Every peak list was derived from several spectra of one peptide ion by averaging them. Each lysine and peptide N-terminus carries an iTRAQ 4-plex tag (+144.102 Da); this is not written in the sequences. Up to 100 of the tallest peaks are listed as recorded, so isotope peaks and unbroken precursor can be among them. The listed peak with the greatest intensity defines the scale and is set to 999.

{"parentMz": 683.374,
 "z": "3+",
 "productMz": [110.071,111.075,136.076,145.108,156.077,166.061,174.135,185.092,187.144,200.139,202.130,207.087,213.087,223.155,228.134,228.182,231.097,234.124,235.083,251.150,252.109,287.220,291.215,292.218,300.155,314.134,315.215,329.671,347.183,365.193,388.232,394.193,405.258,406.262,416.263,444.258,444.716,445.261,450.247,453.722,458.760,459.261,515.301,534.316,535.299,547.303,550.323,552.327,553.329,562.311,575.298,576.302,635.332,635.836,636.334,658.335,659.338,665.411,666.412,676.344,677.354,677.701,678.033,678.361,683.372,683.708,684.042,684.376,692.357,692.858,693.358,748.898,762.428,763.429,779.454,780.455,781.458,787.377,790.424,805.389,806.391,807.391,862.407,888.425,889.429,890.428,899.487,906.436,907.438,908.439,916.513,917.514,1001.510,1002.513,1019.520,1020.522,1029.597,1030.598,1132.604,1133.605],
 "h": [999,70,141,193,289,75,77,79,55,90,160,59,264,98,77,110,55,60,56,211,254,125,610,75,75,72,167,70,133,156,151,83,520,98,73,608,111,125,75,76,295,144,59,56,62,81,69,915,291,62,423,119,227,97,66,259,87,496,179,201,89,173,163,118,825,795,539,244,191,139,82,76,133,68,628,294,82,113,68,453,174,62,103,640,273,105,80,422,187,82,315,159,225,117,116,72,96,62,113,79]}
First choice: GIEMTETILHNIFNK (99%)
PTMs: only the fixed ones
Chemical formula: C86[13C]6H150N22[15N]2O26S
Bonds covered: 14 of 14
Fragment matches:
- 110.07: imm H
- 111.08: imm H M+1
- 145.11: cleaved tag
- 174.14: a1
- 200.14: int(NI-CO)
- 202.13: b1
- 213.09: int(TE-H2O)
- 223.16: int(LH-CO)
- 228.13: int(NI)
- 231.10: int(TE)
- 251.15: int(LH)
- 252.11: int(HN)
- 287.22: a2
- 291.22: y1
- 292.22: y1 M+1
- 315.22: b2
- 365.19: int(LHN)
- 388.23: y2-NH3
- 405.26: y2
- 406.26: y2 M+1
- 416.26: a3
- 444.26: b3
- 445.26: b3 M+1
- 450.25: y6-NH3²⁺
- 458.76: y6²⁺
- 459.26: y6²⁺ M+1
- 515.30: y7²⁺
- 534.32: y3-H2O
- 535.30: y3-NH3
- 547.30: a4
- 552.33: y3
- 553.33: y3 M+1
- 575.30: b4
- 576.30: b4 M+1
- 635.33: b10²⁺
- 635.84: b10²⁺ M+1
- 636.33: b10²⁺ M+2
- 658.34: b5-H2O
- 659.34: b5-H2O M+1
- 665.41: y4
- 666.41: y4 M+1
- 676.34: b5
- 677.35: b5 M+1
- 677.70: p-NH3³⁺
- 678.03: p-NH3³⁺ M+1
- 678.36: p-NH3³⁺ M+2
- 683.37: p³⁺
- 683.71: p³⁺ M+1
- 684.04: p³⁺ M+2
- 684.38: p³⁺ M+3
- 692.36: b11²⁺
- 692.86: b11²⁺ M+1
- 693.36: b11²⁺ M+2
- 748.90: b12²⁺
- 762.43: y5-NH3
- 763.43: y5-NH3 M+1
- 779.45: y5
- 780.46: y5 M+1
- 781.46: y5 M+2
- 787.38: b6-H2O
- 805.39: b6
- 806.39: b6 M+1
- 807.39: b6 M+2
- 888.43: b7-H2O
- 889.43: b7-H2O M+1
- 890.43: b7-H2O M+2
- 899.49: y6-NH3
- 906.44: b7
- 907.44: b7 M+1
- 908.44: b7 M+2
- 916.51: y6
- 917.51: y6 M+1
- 1001.51: b8-H2O
- 1002.51: b8-H2O M+1
- 1019.52: b8
- 1020.52: b8 M+1
- 1029.60: y7
- 1030.60: y7 M+1
- 1132.60: b9
- 1133.61: b9 M+1

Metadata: The origin of the sample is Plasmodium falciparum. Which fragmentation method? HCD.